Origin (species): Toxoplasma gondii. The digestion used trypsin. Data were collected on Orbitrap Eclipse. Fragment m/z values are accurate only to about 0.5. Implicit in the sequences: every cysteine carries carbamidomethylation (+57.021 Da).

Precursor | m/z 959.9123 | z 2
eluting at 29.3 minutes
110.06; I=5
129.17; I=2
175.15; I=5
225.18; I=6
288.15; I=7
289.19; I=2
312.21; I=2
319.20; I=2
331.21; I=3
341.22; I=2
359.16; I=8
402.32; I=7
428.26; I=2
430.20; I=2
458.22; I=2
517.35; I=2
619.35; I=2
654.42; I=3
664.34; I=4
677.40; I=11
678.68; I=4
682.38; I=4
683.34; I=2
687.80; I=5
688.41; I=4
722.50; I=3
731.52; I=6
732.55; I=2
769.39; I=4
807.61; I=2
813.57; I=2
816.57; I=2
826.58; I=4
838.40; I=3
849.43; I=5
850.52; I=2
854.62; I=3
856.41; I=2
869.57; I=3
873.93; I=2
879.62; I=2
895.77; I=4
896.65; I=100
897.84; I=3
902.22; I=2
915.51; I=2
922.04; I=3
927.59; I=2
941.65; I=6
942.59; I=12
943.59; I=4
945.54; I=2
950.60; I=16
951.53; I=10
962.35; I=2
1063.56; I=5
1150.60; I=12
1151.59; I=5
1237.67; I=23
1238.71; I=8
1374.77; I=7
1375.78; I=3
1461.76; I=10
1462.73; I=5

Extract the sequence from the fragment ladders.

Neutral precursor mass: 1917.810 Da, from m/z 959.9123 at charge 2+.

y-ion series, C-terminus onward, starting at 19.018 (water plus a proton):
y1 175.15: +156.13 = R
y2 289.19: +114.04 = N
y3 402.32: +113.13 = L/I
y5 677.40: +275.08 = a gap consistent with C(+57.02) + D, or F + K/Q, or K/Q + M(+15.99)
y7 849.43: +172.03 = a gap consistent with A + T, or D + G
y8 950.60: +101.17 = T
y9 1063.56: +112.96 = L/I
y10 1150.60: +87.04 = S
y11 1237.67: +87.07 = S
y12 1374.77: +137.10 = H
y13 1461.76: +86.99 = S
Difference between MH+ and the last y ion: 457.06 = a gap of unknown composition

The b ladder begins at 1.007 (a proton) and is read from the N-terminus:
b ion 288.15: +287.14 = a gap consistent with M + R, or T + W
b ion 359.16: +71.01 = A
b ion 458.22: +99.06 = V
b ion 682.38: +224.16 = a gap consistent with H + S
b ion 769.39: +87.01 = S
b ion 856.41: +87.02 = S

These steps get as far as <287.14>AVSHSSLT<172.03><275.08>LNR, leaving the gaps open. Mass does not tell L from I, so L stands for either.

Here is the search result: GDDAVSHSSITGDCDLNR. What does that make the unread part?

287.14 Da is GDD, whose residues add up to 287.075.
172.03 Da is GD, whose residues add up to 172.048.
275.08 Da is C[Carbamidomethyl]D, whose residues add up to 275.058.
Whole peptide: calculated 1917.812 Da, measured 1917.810.

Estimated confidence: near certain
Identified fragments:
* 1237.67 = y11
* 950.60 = y8
* 1150.60 = y10
* 677.40 = y5
* 1461.76 = y13
* 359.16 = b4
* 1238.71 = y11 isotope
* 402.32 = y3
* 288.15 = b3
* 1374.77 = y12
* 731.52 = y13++
* 849.43 = y7
* 1462.73 = y13 isotope
* 175.15 = y1
* 1063.56 = y9
* 110.06 = Imm-H
* 1151.59 = y10 isotope
* 687.80 = y12++
* 769.39 = b8
* 682.38 = b7
* 664.34 = b7-H2O
* 654.42 = a7
* 331.21 = a4
* 1375.78 = y12 isotope
* 838.40 = b9-H2O
* 873.93 = y16++
* 458.22 = b5
* 850.52 = y7 isotope
* 341.22 = b4-H2O
* 816.57 = y15++
* 619.35 = y11++
* 289.19 = y2
* 856.41 = b9
* 683.34 = b7 isotope